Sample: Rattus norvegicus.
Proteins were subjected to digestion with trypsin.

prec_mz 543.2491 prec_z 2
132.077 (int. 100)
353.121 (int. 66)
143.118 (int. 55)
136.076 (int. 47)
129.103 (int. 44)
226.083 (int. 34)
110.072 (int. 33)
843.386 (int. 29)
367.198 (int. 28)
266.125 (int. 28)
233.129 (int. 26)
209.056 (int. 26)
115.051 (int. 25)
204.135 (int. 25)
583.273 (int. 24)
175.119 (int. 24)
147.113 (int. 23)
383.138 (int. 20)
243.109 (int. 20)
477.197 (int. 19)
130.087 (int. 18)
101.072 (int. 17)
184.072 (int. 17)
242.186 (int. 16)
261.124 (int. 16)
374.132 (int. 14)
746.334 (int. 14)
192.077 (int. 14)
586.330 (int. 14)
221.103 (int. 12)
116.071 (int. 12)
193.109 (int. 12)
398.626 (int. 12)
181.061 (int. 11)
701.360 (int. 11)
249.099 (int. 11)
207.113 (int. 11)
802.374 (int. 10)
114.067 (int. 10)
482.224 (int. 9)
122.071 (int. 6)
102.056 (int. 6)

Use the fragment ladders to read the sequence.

The precursor at m/z 543.2491 with charge 2+ has a neutral mass of 1084.484 Da.

y ions in order from the C-terminus, measured from water plus a proton (19.018):
y1 147.113: +128.095 = K
y2 204.135: +57.022 = G
y3 367.198: +163.063 = Y
y4 482.224: +115.026 = D
y5 583.273: +101.049 = T
y6 746.334: +163.061 = Y
y7 843.386: +97.052 = P
Beyond the last y ion, up to the whole peptide (MH+): 242.10 = possibly N + Q (order not shown)

Together the steps give <242.10>PYTDYGK, with each open stretch written as its mass.

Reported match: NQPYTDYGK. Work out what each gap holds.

242.10 = NQ (calculated 242.102)
Calculated mass 1084.483 Da; observed 1084.484 Da.

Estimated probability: 99%
Annotation:
147.113 y1+
204.135 y2+
367.198 y3+
482.224 y4+
583.273 y5+
746.334 y6+
843.386 y7+
243.109 b2+
129.103 y1-H2O+
130.087 y1-NH3+
226.083 b2-NH3+
477.197 PYTD internal
101.072 imm. Q
136.076 imm. Y